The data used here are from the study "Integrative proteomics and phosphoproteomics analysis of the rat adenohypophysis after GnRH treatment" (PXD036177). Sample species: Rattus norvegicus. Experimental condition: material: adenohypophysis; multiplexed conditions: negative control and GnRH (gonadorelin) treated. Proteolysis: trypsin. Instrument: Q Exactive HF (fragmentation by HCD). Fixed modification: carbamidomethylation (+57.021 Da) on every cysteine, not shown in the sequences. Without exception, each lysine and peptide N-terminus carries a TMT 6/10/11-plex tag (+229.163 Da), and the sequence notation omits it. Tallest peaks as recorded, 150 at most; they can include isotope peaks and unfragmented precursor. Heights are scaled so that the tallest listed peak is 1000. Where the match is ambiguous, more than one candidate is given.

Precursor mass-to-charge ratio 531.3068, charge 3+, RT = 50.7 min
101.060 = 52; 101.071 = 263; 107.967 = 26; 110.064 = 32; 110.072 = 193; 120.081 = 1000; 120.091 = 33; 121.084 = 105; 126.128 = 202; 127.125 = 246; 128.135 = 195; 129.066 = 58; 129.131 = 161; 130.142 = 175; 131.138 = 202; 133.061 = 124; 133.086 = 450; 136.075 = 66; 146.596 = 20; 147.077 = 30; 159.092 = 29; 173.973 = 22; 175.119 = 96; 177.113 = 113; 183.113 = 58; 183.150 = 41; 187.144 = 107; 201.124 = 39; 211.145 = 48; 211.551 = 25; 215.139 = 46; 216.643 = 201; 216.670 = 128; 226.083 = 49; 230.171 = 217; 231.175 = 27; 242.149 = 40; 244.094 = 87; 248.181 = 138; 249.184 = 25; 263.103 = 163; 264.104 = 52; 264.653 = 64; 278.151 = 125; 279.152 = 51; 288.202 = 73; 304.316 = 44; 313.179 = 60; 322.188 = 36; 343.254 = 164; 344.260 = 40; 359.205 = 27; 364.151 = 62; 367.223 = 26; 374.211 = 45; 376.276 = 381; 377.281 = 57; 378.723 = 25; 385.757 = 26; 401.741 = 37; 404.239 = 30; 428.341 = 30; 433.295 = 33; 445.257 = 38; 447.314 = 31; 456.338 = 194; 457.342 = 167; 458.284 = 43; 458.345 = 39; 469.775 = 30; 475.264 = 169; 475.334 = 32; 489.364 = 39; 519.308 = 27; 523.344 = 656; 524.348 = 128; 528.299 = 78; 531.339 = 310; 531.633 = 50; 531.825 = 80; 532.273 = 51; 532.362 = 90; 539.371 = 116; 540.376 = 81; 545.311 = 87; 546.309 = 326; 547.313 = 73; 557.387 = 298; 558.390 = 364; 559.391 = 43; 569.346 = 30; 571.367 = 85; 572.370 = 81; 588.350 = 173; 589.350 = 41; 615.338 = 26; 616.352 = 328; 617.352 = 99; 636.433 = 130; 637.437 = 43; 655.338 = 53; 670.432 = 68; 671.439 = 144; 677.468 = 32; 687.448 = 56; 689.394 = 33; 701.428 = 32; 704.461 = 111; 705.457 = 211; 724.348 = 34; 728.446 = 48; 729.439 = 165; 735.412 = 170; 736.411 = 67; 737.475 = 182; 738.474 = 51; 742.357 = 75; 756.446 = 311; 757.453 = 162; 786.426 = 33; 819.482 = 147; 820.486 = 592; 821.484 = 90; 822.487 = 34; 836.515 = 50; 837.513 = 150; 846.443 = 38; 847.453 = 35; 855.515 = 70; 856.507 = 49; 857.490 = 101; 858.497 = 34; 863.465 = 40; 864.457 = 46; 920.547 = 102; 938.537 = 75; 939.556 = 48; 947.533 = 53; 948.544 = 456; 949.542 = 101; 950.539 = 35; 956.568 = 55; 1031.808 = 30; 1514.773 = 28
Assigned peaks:
y1	175.119
y3	374.211
y4	475.264
y5	588.350
y6	735.412
y7	863.465
b1	343.254
b2	458.284
b3	545.311
b4	616.352
b5	729.439
b6	857.490
y6-H2O^2	359.205
y7-NH3	846.443
immonium Q	101.071
immonium F	120.081
whole tag	230.171
reporter ion	126.128
reporter ion	127.125
reporter ion	128.135
reporter ion	129.131
reporter ion	130.142
reporter ion	131.138
immonium F M+1	121.084
whole tag M+1	231.175
b1 M+1	344.260
y5 M+1	589.350
b4 M+1	617.352
y6 M+1	736.411
y7-NH3 M+1	847.453
b6 M+1	858.497
Peptide matches:
* LDSALQFLTAQR (99%)
Modifications: only the fixed ones | Chemical formula: C68[13C]4H119N18[15N]O21 | Mass error: +3.3 ppm | Matched intensity: 30% | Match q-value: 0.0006 | Source protein: Amine oxidase (Ppox, D3ZVN7) | Organism: Rattus norvegicus | Precursor neutral mass: 1590.899 Da | Order taken from the database: A10-Q11